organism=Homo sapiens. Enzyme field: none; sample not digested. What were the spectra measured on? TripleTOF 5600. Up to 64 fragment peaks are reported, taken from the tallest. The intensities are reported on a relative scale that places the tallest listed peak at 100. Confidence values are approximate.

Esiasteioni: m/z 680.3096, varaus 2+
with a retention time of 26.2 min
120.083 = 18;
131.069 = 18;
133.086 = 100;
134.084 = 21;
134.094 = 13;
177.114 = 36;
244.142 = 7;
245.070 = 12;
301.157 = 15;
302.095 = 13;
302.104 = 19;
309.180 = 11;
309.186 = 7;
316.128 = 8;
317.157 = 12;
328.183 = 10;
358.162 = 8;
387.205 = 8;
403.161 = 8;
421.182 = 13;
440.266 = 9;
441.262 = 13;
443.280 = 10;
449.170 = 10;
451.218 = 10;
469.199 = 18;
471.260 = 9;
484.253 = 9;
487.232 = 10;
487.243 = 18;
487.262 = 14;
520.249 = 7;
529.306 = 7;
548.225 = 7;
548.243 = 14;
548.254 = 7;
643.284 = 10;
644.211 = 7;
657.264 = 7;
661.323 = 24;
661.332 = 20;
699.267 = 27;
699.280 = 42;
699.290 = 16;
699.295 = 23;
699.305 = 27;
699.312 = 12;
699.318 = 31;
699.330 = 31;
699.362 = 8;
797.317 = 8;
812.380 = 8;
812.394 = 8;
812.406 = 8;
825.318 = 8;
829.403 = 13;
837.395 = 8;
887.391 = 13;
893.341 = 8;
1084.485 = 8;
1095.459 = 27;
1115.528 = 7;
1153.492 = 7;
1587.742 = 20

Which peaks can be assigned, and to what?
301.157 -> y3 | 358.162 -> y4 | 487.232 -> y5 | 699.295 -> y7 | 812.380 -> y8 | 1115.528 -> y11 | 245.070 -> b2 | 302.095 -> b3 | 449.170 -> b4 | 548.243 -> b5 | 661.323 -> b6 | 469.199 -> y5-H2O | 643.284 -> b6-H2O | 520.249 -> a5 | 120.083 -> immonium F

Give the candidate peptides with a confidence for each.
DEGFVIPDEGGPQ [very strong]

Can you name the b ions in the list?
b2, b3, b4, b5 and b6.